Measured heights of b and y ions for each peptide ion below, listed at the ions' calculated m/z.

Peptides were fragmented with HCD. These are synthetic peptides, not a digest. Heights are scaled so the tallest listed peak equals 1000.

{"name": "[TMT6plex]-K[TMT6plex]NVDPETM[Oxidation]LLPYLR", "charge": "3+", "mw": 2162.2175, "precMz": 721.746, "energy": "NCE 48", "mz_array": [458.287,175.119,351.239,548.319,571.335,915.566,294.218,400.773,701.471,288.203,587.428,621.858,661.403,774.487,506.813,451.266,1141.662], "intensity_array": [1000,330,210,190,110,100,90,90,70,60,60,60,60,50,40,20,10], "assignment": ["b4^2","y1","b2^2","y4","b6^2","b4","b1^2","b3^2","b2","y2","b1","b7^2","y5","y6","b5^2","y3","b6"]}

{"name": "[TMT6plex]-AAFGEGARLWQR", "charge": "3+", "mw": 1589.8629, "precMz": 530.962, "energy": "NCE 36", "mz_array": [175.119,443.754,576.334,708.883,705.377,372.244,602.341,644.854,495.272,519.313,489.257,645.839,762.398,301.207,303.178,551.814,610.320,833.435], "intensity_array": [1000,882,471,471,412,353,353,353,294,294,235,235,235,177,118,118,59,59], "assignment": ["y1","y7^2","b4","b11^2","b5","b2","y4","b10^2","b8^2","b3","y3","y11^2","b6","b1","y2","b9^2","y10^2","b7"]}

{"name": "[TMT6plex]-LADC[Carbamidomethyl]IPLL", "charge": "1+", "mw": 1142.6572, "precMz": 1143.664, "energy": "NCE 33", "mz_array": [689.349,529.318,802.433,343.254,414.291,342.239,245.186,899.486,455.323,1012.570], "intensity_array": [1000,670,420,220,170,80,20,20,10,10], "assignment": ["b4","b3","b5","b1","b2","y3","y2","b6","y4","b7"]}

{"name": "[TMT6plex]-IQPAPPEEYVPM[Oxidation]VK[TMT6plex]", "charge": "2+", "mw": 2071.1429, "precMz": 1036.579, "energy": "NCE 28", "mz_array": [471.313,639.403,719.432,343.254,1353.725,376.276,1433.755,717.381,1601.845,475.344,1254.657,962.551,818.501,981.564,1091.593,865.455,568.366,1110.607,1336.702,736.456,801.426], "intensity_array": [1000,810,740,370,340,300,230,220,120,90,90,70,60,60,60,50,40,40,40,30,30], "assignment": ["b2","b4","y4","b1","b10","y1","y10","y10^2","y12","y2","b9","b7","y5","y6","b8","y13^2","b3","y7","y9","b5","y12^2"]}

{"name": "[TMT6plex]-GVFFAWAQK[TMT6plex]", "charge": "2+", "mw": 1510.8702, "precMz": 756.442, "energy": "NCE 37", "mz_array": [751.434,386.260,533.328,680.397,575.371,376.276,287.192,761.451,504.334,832.488,937.513,979.556,1008.550,1126.625,1136.609,1225.693], "intensity_array": [1000,910,860,850,760,710,620,610,560,440,420,290,290,270,120,40], "assignment": ["b5","b2","b3","b4","y3","y1","b1","y4","y2","y5","b6","y6","b7","y7","b8","y8"]}

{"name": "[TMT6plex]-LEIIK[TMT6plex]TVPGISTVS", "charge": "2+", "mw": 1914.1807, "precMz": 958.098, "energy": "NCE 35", "mz_array": [628.423,705.460,762.002,805.518,660.356,856.042,472.297,585.381,343.254,1255.839,1156.771,698.465,1055.723,905.576,205.118,676.950,1330.814,393.198,1217.730], "intensity_array": [1000,380,280,250,210,200,180,150,130,130,110,100,90,80,30,30,20,10,10], "assignment": ["b7^2","b9^2","b10^2","b11^2","y7","b12^2","b2","b3","b1","b7","b6","b4","b5","b13^2","y2","b8^2","y11","y4","y10"]}

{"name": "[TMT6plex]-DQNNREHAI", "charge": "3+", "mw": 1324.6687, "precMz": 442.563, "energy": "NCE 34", "mz_array": [562.276,493.746,345.197,429.225,132.102,597.794,203.139,473.256,587.299,491.247,701.342,340.198], "intensity_array": [1000,710,170,170,160,160,120,50,40,20,20,10], "assignment": ["b7^2","b6^2","b1","b5^2","y1","b8^2","y2","b2","b3","y8^2","b4","y3"]}

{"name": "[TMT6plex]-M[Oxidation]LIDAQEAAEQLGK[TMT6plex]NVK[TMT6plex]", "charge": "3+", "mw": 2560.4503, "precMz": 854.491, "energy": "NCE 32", "mz_array": [922.536,376.276,1003.666,622.908,980.049,758.467,589.387,822.988,1093.133,718.401,1116.750,502.337,1036.591,687.429,377.206,603.374,558.879,722.948,789.438,475.344,490.290,1244.809,887.017,473.826,917.496,1373.852,1046.539,1444.889,946.645,1515.926,1188.613,1317.656,1044.064,1644.969,987.043], "intensity_array": [1000,980,800,520,520,480,430,430,400,390,350,330,320,300,280,270,250,250,210,200,200,200,180,160,160,160,150,150,130,130,110,110,90,80,60], "assignment": ["y13^2","y1","y5","y7^2","y14^2","y10^2","y3","y11^2","y16^2","b4","y6","y5^2","y15^2","y8^2","b1","b3","y6^2","y9^2","b5","y2","b2","y7","y12^2","y4^2","b6","y8","b7","y9","y4","y10","b9","b10","b15^2","y11","b14^2"]}

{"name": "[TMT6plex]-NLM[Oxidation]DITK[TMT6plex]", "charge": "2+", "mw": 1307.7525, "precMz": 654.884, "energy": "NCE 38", "mz_array": [344.213,590.407,376.276,457.297,477.323,705.434,719.360,604.333,832.444,852.470,933.491,965.554], "intensity_array": [1000,930,620,530,510,310,180,60,50,30,30,30], "assignment": ["b1","y3","y1","b2","y2","y4","b4","b3","b5","y5","b6","y6"]}

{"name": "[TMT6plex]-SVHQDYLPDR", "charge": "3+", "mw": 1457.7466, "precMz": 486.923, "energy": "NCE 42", "mz_array": [416.271,175.119,317.202,387.199,398.711,553.330,663.346,277.168,341.198,500.283,778.373,290.146,796.415,906.432,480.243,194.103], "intensity_array": [1000,770,700,450,440,240,230,140,140,140,100,40,30,30,20,10], "assignment": ["b2","y1","b1","y3","b5^2","b3","y5","b3^2","b4^2","y4","y6","y2","b5","y7","b6^2","y3^2"]}

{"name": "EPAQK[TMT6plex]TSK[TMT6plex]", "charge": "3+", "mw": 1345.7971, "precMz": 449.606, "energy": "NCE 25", "mz_array": [461.310,564.355,463.308,376.276,560.858,525.340,282.681,392.232], "intensity_array": [1000,940,880,470,380,300,60,30], "assignment": ["y4^2","y3","y2","y1","y6^2","y5^2","y3^2","b5^2"]}

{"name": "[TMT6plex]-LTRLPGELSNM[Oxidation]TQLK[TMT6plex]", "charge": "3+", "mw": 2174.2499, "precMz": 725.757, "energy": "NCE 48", "mz_array": [376.276,343.254,489.360,498.806,600.403,617.418,300.705,444.302,655.885,598.864,996.604,718.466,434.284,1310.763,713.487,357.247,867.561,1109.688], "intensity_array": [1000,480,470,420,400,300,270,230,140,130,110,100,60,40,30,20,20,20], "assignment": ["y1","b1","y2","b7^2","b3","y3","b3^2","b2","b10^2","b9^2","b7","y4","b6^2","b10","b4","b4^2","b6","b8"]}

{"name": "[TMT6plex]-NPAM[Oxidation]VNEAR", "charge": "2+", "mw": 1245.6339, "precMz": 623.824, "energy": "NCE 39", "mz_array": [344.213,246.156,175.119,512.303,903.435,659.338,588.310,1001.492,489.242,758.407,375.199,441.266,872.450], "intensity_array": [1000,838,432,216,108,95,81,68,54,54,41,41,27], "assignment": ["b1","y2","y1","b3","y8","b4","y5","b7","y4","b5","y3","b2","b6"]}